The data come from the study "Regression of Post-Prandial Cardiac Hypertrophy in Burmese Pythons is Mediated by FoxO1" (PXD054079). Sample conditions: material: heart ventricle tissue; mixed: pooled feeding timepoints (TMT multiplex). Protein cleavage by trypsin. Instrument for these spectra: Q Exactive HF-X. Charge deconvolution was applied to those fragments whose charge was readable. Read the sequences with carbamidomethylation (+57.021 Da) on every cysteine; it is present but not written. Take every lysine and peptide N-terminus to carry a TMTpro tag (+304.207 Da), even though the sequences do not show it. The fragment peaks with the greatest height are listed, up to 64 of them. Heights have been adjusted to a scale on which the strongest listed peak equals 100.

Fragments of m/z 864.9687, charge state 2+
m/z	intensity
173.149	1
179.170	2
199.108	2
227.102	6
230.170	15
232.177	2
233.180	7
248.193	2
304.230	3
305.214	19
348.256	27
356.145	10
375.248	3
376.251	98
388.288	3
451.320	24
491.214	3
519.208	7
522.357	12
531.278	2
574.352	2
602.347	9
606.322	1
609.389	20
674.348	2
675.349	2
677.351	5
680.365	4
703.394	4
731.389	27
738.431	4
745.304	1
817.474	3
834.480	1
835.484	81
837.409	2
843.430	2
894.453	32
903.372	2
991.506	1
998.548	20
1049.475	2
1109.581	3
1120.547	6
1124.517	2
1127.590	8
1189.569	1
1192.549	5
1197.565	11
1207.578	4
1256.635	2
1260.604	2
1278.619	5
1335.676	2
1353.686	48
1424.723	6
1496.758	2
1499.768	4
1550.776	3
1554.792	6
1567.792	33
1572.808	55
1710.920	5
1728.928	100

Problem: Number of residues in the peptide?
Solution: 10 residues.

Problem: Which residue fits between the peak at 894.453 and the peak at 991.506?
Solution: Peak-to-peak difference 97.053; matches proline (P), residue mass 97.053.

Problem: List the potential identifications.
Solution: APEEYPESAK [confident, 99%]

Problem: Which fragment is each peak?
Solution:
* 451.320 = y1
* 522.357 = y2
* 609.389 = y3
* 738.431 = y4
* 835.484 = y5
* 998.548 = y6
* 1127.590 = y7
* 1256.635 = y8
* 1353.686 = y9
* 677.351 = y9^2
* 376.251 = b1
* 602.347 = b3
* 731.389 = b4
* 894.453 = b5
* 991.506 = b6
* 1120.547 = b7
* 1207.578 = b8
* 1278.619 = b9
* 817.474 = y5-H2O
* 1109.581 = y7-H2O
* 1335.676 = y9-H2O
* 1189.569 = b8-H2O
* 1260.604 = b9-H2O
* 348.256 = a1
* 574.352 = a3
* 703.394 = a4
* 1728.928 = parent
* 199.108 = internal PE-CO
* 227.102 = internal PE
* 356.145 = internal PEE
* 519.208 = internal PEEY
* 745.304 = internal PEEYPE
* 305.214 = intact tag

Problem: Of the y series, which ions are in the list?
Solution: y1, y2, y3, y4, y5, y6, y7, y8 and y9.

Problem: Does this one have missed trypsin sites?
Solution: Zero missed sites.

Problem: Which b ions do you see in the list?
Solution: b1, b3, b4, b5, b6, b7, b8 and b9.